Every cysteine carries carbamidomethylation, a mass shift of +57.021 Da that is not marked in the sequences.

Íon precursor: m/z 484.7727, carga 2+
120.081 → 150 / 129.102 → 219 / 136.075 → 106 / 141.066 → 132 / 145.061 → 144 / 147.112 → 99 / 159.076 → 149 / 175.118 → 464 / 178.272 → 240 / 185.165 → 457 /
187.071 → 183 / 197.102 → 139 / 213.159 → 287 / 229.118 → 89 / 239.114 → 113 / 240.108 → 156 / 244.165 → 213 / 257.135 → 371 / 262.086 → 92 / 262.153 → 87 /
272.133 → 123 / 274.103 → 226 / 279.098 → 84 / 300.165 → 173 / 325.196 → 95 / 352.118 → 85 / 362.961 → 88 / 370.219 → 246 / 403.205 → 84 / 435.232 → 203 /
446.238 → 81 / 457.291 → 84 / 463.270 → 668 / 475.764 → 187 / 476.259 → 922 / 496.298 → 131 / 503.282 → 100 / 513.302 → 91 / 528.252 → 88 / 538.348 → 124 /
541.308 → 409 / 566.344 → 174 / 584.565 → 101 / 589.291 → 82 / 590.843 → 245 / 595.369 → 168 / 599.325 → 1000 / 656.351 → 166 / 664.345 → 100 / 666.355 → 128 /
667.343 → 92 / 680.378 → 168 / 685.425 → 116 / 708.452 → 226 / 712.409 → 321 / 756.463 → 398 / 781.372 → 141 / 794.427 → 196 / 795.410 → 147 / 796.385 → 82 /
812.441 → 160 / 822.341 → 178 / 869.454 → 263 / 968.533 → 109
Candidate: (+43.01)-GRIPVNNR
Confidence: moderate
Measured neutral mass: 967.531 Da
Assigned peaks:
175.118 y1
403.205 y3
599.325 y5
300.165 y5^2
712.409 y6
257.135 b2
370.219 b3
566.344 b5
680.378 b6
794.427 b7
272.133 y2-17
240.108 b2-17
538.348 a5
475.764 prec-18^2
476.259 prec-17^2
968.533 prec

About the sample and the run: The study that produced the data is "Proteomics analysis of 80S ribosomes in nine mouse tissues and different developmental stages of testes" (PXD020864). Sample organism: Mus musculus. Experimental condition: material: brain; time: adult; extract: 80S ribosome (monosome) proteins. Cleavage enzyme: trypsin. Run on Orbitrap Fusion Lumos, fragmented with HCD.